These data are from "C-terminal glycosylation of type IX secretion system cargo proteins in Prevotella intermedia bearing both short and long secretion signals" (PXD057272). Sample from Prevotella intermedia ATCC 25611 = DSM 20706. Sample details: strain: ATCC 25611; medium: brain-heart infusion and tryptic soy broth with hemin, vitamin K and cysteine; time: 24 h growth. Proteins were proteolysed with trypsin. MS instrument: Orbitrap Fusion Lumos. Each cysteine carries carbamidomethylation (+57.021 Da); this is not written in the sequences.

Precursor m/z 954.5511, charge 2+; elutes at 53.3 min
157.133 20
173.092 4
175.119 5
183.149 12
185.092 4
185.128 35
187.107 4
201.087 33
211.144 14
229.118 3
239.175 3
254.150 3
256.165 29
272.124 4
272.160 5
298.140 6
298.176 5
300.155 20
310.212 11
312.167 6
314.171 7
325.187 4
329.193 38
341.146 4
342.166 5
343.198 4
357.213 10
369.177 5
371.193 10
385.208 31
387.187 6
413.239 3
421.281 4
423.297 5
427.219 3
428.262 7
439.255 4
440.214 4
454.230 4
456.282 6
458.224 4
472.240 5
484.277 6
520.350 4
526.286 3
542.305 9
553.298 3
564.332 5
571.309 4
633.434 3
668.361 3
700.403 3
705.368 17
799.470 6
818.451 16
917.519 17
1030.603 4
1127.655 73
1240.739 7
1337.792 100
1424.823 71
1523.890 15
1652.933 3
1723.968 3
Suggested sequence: AIAEVSPLPIVLYNVPGR
Match probability: 0.99
Modified residues: none
Elemental formula: C89H146N22O24
Calculated monoisotopic mass: 1907.0880 Da
Precursor error: -0.2 ppm
Share of listed intensity explained: 89%
Cleavages seen: 15 of 17
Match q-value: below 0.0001
Precursor neutral mass: 1907.088 Da
Labelled peaks:
157.133 20 a_2
173.092 4 internal AE-CO
175.119 5 y_1
183.149 12 internal PL-CO
185.092 4 internal SP
185.128 35 b_2
187.107 4 internal VS
201.087 33 internal AE
211.144 14 internal PL
229.118 3 internal EV
239.175 3 n/a
254.150 3 internal VPG
256.165 29 b_3
272.124 4 n/a
272.160 5 n/a
298.140 6 n/a
298.176 5 internal SPL
300.155 20 internal AEV
310.212 11 internal PIV
312.167 6 y_3-NH3
314.171 7 internal IAE
325.187 4 n/a
329.193 38 y_3
341.146 4 n/a
342.166 5 n/a
343.198 4 n/a
357.213 10 a_4
369.177 5 n/a
371.193 10 n/a
385.208 31 b_4
387.187 6 internal AEVS
413.239 3 internal IAEV
421.281 4 internal PLPI
423.297 5 internal LPIV
427.219 3 n/a
428.262 7 y_4
439.255 4 n/a
440.214 4 n/a
454.230 4 n/a
456.282 6 a_5
458.224 4 n/a
472.240 5 n/a
484.277 6 b_5
520.350 4 internal PLPIV
526.286 3 n/a
542.305 9 y_5
553.298 3 b_6-H2O
564.332 5 y_10(2+)
571.309 4 b_6
633.434 3 internal PLPIVL
668.361 3 b_7
700.403 3 internal PIVLYN
705.368 17 y_6
799.470 6 n/a
818.451 16 y_7
917.519 17 y_8
1030.603 4 y_9
1127.655 73 y_10
1240.739 7 y_11
1337.792 100 y_12
1424.823 71 y_13
1523.890 15 y_14
1652.933 3 y_15
1723.968 3 y_16